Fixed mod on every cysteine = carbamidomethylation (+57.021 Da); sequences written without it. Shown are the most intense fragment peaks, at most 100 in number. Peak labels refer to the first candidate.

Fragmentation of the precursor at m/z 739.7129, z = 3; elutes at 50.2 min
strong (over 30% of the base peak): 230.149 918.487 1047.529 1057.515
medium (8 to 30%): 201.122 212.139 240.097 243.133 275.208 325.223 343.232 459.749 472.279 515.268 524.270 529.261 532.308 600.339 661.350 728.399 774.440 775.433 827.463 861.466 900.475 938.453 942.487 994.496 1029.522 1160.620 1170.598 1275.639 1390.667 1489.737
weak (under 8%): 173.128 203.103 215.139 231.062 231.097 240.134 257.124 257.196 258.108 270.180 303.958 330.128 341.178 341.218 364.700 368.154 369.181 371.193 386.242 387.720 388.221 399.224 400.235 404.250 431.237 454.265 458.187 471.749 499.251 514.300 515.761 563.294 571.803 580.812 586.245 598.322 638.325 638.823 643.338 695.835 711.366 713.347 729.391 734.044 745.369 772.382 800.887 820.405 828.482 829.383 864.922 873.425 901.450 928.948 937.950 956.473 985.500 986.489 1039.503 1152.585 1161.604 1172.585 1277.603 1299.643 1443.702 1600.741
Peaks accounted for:
y2 +KK: 275.208
y3 +E: 404.250
y4 +Q: 532.308
y5 +E: 661.350
y6 +L: 774.440
y6²⁺: 387.720
y7 +S: 861.466
y7²⁺: 431.237
y8 +G: 918.487
y8²⁺: 459.749
y9 +E: 1047.529
y9²⁺: 524.270
y10 +L: 1160.620
y10²⁺: 580.812
y11 +D: 1275.639
y11²⁺: 638.325
y12 +D: 1390.667
y12²⁺: 695.835
y13 +V: 1489.737
y13²⁺: 745.369
y15²⁺ +QQ: 873.425
y16²⁺ +E: 937.950
y17²⁺ +L: 994.496
b2 +TK: 230.149
b3 +L: 343.232
b4 +E: 472.279
b5 +Q: 600.339
b6 +Q: 728.399
b6²⁺: 364.700
b7 +V: 827.463
b8 +D: 942.487
b8²⁺: 471.749
b9 +D: 1057.515
b9²⁺: 529.261
b10 +L: 1170.598
b11 +E: 1299.643
b13 +GS: 1443.702
y2-H2O: 257.196
y3-H2O: 386.242
y4-H2O: 514.300
y5-H2O: 643.338
y8-H2O: 900.475
y9-H2O: 1029.522
y9-H2O²⁺: 515.268
y9-NH3²⁺: 515.761
y10-H2O²⁺: 571.803
y14-NH3²⁺: 800.887
y15-NH3²⁺: 864.922
y16-H2O²⁺: 928.948
y17-H2O²⁺: 985.500
b2-H2O: 212.139
b3-H2O: 325.223
b4-H2O: 454.265
b6-NH3: 711.366
b9-H2O: 1039.503
b10-H2O: 1152.585
b13-H2O²⁺: 713.347
precursor-NH3³⁺: 734.044
internal SL-CO: 173.128
internal SL: 201.122
internal LE-CO: 215.139
internal DD: 231.062
internal EQ-H2O: 240.097
internal LE: 243.133
internal QQ: 257.124
internal EQ: 258.108
internal VDD: 330.128
internal LEQ: 371.193
internal QVDD: 458.187
internal LEQQ: 499.251
y11²⁺ 13C: 638.823
y16²⁺ 13C: 938.453
Top candidate: TKLEQQVDDLEGSLEQEKK
Confidence: 0.99
Mods: none
Formula: C93H157N25O37
Calculated monoisotopic mass: 2216.1172 Da
Measured neutral mass: 2216.117 Da
Residues whose order the peaks leave open: T1-K2

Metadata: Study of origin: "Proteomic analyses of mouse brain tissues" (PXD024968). Material from Mus musculus was analysed. The protease used was trypsin. The instrument was Q Exactive HF, and the fragmentation method was HCD.